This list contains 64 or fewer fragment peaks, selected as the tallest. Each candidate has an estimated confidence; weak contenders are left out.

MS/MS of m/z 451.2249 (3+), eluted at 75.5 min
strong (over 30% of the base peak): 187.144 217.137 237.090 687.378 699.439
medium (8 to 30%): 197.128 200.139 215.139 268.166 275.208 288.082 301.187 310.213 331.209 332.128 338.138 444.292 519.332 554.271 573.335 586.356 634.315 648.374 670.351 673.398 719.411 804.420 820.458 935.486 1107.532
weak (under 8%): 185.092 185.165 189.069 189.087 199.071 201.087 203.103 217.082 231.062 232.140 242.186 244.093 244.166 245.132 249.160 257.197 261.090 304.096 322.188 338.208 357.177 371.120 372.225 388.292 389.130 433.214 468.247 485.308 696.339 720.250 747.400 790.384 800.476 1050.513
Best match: LMGDDTAEMIKK
Posterior probability: 0.99
Modified residues: none | Theoretical neutral mass: 1350.6523 Da | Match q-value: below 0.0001 | Source protein: Transcriptional regulator, putative (CT0903, Q8KDZ1) | Organism: Chlorobaculum tepidum | Precursor neutral mass: 1350.653 Da | Residues whose order the peaks leave open: L1-M2
Fragment matches: a2 217.14; y2 275.21; y6 719.41; y5 648.37; y10 1107.53; y4 519.33; y7 820.46; y8 935.49; AEM internal 332.13; GDD internal 288.08; y10++ 554.27; y3 388.29; b2 245.13; y2-H2O 257.20; MGD internal 304.10; y9 1050.51; GDDT internal 389.13; y8++ 468.25
Probably mixed in: TLNELVGR [z=2] - b2 215.14; y2 232.14; y3 331.21; y4 444.29; y5 573.34; y6 687.38

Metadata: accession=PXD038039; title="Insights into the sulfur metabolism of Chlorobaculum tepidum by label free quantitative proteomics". The sample was prepared from Chlorobaculum tepidum TLS. Sample conditions: material: whole cell lysate; time: 40 hours post incubation. The protease used was trypsin. Fragmented using HCD.